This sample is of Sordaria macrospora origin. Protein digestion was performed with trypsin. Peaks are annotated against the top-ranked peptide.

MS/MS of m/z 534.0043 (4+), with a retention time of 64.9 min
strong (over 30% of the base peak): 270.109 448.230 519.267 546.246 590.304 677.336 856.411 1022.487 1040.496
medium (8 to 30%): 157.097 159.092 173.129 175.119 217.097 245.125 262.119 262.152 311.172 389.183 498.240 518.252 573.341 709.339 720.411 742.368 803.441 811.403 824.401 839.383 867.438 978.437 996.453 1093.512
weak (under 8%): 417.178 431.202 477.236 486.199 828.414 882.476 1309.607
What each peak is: 175.119 [y1], 262.152 [y2], 448.230 [y3], 519.267 [y4], 590.304 [y5], 677.336 [y6], 824.401 [y7], 996.453 [y9], 1093.512 [y10], 262.119 [b2], 546.246 [b4], 742.368 [b6], 856.411 [b7], 477.236 [b8++], 1040.496 [b9], 1309.607 [b12], 245.125 [y2-NH3], 431.202 [y3-NH3], 978.437 [y9-H2O], 839.383 [b7-NH3], 1022.487 [b9-H2O], 518.252 [a4], 828.414 [a7], 270.109 [internal-PGD], 311.172 [internal-PVN], 417.178 [internal-PGDF], 159.092 [imm(W)]
First choice: FNFHPVNPSPGDFSAAWSR
Probability correct: 0.99
Theoretical neutral mass: 2131.9864 Da | Share of listed intensity explained: 86% | Source protein: tyrosinase (SMACR_01459, A0A8S8ZTB1) | Protein's organism: Sordaria macrospora | Observed mass: 2131.988 Da | Residues whose order the peaks leave open: F1-N2, F3-H4, P5-V6, G11-D12